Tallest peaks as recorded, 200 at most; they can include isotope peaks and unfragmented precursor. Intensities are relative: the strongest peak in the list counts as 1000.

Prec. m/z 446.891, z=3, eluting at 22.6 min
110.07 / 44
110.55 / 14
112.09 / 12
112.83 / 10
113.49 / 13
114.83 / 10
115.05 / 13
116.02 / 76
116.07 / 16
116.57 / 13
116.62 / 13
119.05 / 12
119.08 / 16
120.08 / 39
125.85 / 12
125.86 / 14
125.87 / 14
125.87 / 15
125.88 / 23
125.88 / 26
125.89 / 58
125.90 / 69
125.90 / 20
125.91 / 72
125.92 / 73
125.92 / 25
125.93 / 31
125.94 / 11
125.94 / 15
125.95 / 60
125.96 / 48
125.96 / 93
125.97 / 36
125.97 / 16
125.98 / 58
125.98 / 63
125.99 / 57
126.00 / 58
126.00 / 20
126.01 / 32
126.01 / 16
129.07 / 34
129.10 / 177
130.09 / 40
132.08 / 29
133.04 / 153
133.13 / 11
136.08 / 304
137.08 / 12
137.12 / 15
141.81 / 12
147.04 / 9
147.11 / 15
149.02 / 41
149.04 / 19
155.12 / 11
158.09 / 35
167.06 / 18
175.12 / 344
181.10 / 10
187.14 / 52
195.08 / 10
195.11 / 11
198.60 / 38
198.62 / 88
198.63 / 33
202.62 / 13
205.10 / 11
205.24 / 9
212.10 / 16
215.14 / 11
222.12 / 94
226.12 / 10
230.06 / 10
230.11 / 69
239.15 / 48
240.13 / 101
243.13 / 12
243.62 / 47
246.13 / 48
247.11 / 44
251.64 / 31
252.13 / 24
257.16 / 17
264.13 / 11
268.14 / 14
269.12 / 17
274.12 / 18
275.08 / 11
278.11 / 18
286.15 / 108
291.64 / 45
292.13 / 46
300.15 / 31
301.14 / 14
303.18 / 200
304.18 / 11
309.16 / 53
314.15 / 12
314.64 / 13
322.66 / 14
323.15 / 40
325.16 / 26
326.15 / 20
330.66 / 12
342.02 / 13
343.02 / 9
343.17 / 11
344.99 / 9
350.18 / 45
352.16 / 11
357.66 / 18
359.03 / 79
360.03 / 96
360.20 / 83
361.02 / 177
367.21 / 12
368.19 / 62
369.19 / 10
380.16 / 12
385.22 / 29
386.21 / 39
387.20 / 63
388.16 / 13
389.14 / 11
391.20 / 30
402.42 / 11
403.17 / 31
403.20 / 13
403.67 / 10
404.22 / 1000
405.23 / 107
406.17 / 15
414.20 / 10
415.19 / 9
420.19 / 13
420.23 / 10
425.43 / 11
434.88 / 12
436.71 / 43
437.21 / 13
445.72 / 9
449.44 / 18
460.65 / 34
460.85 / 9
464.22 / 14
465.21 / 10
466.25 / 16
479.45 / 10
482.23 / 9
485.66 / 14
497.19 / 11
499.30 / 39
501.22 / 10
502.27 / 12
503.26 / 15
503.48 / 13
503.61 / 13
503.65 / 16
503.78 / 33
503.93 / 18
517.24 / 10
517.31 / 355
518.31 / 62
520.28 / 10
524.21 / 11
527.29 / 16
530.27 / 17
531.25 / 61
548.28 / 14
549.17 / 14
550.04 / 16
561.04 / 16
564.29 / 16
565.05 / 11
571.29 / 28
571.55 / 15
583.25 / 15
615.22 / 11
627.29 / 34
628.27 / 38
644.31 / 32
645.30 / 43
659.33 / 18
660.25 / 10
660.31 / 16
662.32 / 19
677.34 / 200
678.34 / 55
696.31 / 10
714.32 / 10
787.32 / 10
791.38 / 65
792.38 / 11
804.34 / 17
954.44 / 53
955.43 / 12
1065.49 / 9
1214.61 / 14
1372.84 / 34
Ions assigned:
y3 404.22
y4 517.31
y1 175.12
imm(Y) 136.08
y2 303.18
y5 677.34
imm(C(cam)) 133.04
y2-NH3 286.15
y3 M+1 405.23
b2-NH3 240.13
internal TQ 230.11
y6 791.38
y3-NH3 387.20
y4 M+1 518.31
b3-NH3 368.19
b4-NH3 531.25
y5 M+1 678.34
y7 954.44
internal LT-CO 187.14
b2-H2O 239.15
internal C[+57.0215]L-CO 246.13
internal QY 292.13
b5-NH3 645.30
b5-NH3^2 323.15
b2-H2O^2 120.08
y3-H2O 386.21
y4-H2O 499.30
y1-NH3 158.09
b5-H2O 644.31
b6-NH3^2 403.17
b3 385.22
b5 662.32
y5-H2O 659.33
internal YN 278.11
internal C[+57.0215]L 274.12
b4-H2O 530.27
b6-H2O 804.34
b2 257.16
internal TQ-H2O 212.10
y5-NH3 660.31
internal QYN 406.17
b5-H2O^2 322.66
b4 548.28
y3^2 202.62
internal NC[+57.0215]L 388.16
imm(Y) M+1 137.08
imm(R-NH3) 112.09
y5-NH3^2 330.66
b3-H2O 367.21
y6 M+1 792.38
internal QY-CO 264.13
internal NC[+57.0215] 275.08
y2 M+1 304.18
internal LT 215.14
internal KQY 420.23
Proposed peptide: QKQYNC[+57.0215]LTQR
Confidence: almost certain
Modifications: carbamidomethylation on C6
Chemical formula: C55H91N19O18S
Calculated mass: 1337.6510 Da
Explained intensity: 52%
Bonds covered: 8 of 9
Species: Homo sapiens

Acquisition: Organism(s): Homo sapiens. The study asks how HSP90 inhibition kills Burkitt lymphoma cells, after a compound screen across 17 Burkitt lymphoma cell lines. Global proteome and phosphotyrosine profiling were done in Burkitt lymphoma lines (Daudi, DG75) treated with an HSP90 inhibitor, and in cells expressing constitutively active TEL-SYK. The sample: strain: Daudi; material: Burkitt lymphoma cells; extract: phosphotyrosine enrichment; method: Q Exactive LC-MS/MS. The proteins had been digested by trypsin. Dissociation method: HCD.